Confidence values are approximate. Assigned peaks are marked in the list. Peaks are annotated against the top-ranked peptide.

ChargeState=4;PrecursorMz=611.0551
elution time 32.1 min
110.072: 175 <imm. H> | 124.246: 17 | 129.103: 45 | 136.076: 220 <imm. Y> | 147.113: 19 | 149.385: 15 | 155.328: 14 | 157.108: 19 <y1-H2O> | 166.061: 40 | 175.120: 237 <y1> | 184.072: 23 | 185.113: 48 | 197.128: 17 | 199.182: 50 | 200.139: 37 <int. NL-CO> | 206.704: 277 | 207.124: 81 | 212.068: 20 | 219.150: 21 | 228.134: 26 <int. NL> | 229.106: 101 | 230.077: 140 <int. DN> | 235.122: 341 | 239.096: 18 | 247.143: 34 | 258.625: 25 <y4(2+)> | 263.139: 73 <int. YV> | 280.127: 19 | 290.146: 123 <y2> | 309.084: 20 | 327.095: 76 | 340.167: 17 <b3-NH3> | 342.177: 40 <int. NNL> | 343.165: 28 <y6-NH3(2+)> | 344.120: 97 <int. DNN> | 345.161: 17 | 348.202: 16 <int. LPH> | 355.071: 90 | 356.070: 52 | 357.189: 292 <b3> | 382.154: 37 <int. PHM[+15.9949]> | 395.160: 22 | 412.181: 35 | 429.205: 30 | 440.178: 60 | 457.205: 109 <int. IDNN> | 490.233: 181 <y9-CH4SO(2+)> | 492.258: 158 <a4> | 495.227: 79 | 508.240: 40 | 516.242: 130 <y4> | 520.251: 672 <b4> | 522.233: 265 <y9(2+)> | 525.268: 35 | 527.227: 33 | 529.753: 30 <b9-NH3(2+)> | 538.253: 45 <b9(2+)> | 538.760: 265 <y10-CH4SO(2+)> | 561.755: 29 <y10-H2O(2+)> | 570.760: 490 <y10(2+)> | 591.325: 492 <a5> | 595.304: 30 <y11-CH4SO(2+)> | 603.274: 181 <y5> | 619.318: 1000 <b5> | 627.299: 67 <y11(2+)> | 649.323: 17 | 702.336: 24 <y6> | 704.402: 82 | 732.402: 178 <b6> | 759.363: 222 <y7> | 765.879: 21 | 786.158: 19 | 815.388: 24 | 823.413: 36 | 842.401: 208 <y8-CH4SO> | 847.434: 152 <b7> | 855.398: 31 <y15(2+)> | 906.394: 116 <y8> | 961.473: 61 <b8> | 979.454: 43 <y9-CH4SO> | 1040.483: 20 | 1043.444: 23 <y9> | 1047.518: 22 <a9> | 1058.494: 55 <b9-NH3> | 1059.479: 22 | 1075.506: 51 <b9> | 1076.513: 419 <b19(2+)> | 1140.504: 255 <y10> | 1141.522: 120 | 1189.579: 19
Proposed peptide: RAEYVIDNNLLPHM[+15.9949]GVSPEDR
Posterior probability: 0.99
Elemental formula: C104H165N31O35S
Theoretical neutral mass: 2440.1805 Da
Error: +4.4 ppm
Intensity explained: 78%
Bond coverage: 17 of 20
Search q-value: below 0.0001
Protein match: DNA-directed RNA polymerase subunit beta (PF1564, Q8U0M3)
Residues: 290-310
Species: Pyrococcus furiosus
Measured neutral mass: 2440.191 Da
Order not shown by the fragments: R1-E3, P18-E19

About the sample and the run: The sample was prepared from Pyrococcus furiosus. Structure-function study of archaeal RNA polymerase and Spt4/5 in Pyrococcus furiosus. Affinity purification-mass spectrometry compared His-tagged RNA polymerase (rpoD-tagged strain) pulldowns with a His-tag-only control strain to identify interacting proteins, four replicates each. Enzyme: trypsin. Spectra from Q Exactive HF.